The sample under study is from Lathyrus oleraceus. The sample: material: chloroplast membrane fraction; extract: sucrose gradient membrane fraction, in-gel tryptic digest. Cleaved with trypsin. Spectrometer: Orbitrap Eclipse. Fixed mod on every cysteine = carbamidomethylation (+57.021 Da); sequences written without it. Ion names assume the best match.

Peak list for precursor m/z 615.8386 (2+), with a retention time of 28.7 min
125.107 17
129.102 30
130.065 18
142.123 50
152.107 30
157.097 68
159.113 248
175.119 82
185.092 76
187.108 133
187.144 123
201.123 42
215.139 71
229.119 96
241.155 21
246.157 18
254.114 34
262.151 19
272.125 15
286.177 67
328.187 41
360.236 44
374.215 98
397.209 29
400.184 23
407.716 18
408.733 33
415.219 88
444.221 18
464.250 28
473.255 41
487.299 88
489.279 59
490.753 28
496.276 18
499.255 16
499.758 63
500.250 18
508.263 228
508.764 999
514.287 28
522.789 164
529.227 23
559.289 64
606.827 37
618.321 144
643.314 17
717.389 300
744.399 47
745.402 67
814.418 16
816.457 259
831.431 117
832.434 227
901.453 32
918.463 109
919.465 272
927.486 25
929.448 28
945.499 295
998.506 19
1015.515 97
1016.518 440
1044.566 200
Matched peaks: y1 +R at 175.119; y3 +GK at 360.236; y4 +E at 489.279; y5 +E at 618.321; y6 +V at 717.389; y7 +V at 816.457; y7++ at 408.733; y8 +E at 945.499; y8++ at 473.255; y9 +V at 1044.566; y9++ at 522.789; b2 +SV at 187.108; b3 +V at 286.177; b4 +E at 415.219; b5 +V at 514.287; y8-H2O at 927.486; y8-H2O++ at 464.250; b4-H2O at 397.209; b5-H2O at 496.276; a2 at 159.113; internal-VVE at 328.187
Leading candidate: SVVEVVEEGKR
Confidence: near certain
Modified residues: none; Elemental formula: C52H91N15O19; Precursor error: +0.9 ppm; Explained intensity: 37%; Source protein: Cardiolipin synthase N-terminal domain-containing protein (KIW84_053073, A0A9D4WS54); Neutral mass: 1229.663 Da